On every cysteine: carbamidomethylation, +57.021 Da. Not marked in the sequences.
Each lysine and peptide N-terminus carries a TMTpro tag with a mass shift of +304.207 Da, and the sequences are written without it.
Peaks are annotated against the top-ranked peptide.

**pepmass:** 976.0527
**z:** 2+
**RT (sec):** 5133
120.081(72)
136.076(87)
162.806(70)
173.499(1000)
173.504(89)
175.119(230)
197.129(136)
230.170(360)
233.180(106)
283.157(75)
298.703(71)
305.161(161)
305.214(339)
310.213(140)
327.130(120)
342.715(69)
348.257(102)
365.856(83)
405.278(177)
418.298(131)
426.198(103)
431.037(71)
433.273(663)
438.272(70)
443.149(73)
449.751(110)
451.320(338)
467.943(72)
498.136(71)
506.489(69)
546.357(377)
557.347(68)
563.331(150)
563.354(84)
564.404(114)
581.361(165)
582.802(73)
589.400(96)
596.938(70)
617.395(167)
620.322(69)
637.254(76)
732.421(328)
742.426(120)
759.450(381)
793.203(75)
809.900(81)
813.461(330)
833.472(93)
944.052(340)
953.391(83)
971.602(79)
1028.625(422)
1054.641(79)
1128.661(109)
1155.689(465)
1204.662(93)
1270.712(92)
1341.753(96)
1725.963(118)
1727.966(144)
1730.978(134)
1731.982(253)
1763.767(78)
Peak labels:
175.119,y1 +R
563.331,y4 +IQF
759.450,y6 +PV
971.602,y8 +VL
433.273,b1 +Q
546.357,b2 +L
617.395,b3 +A
732.421,b4 +D
833.472,b5 +T
305.161,y2-NH3
742.426,y6-NH3
1054.641,y9-CH4SO
1155.689,y10-CH4SO
1270.712,y11-CH4SO
1341.753,y12-CH4SO
1128.661,b8-CH4SO
405.278,a1
589.400,a3
944.052,prec-CH4SO^2+
310.213,internal VLP
438.272,internal PVIQ
120.081,F immonium
305.214,cleaved tag
Rank 1: QLADTM(ox)VLPVIQFR (99%)
Chemical formula: C82[13C]7H148N20[15N]2O24S
Intensity explained: 45%
Backbone bonds with an ion: 9 of 13
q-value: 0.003
Protein: DCC-interacting protein 13-beta (Appl2, B4F779)
Protein positions: 106-119
Protein's organism: Rattus norvegicus
Precursor neutral mass: 1950.091 Da
Residues whose order the peaks leave open: V7-L8, P9-V10, I11-F13

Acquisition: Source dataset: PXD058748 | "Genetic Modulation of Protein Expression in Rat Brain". The sample was taken from Rattus norvegicus. Conditions of this sample: material: whole brain. Cleavage enzyme: trypsin. Spectra from Orbitrap Fusion, fragmentation method HCD.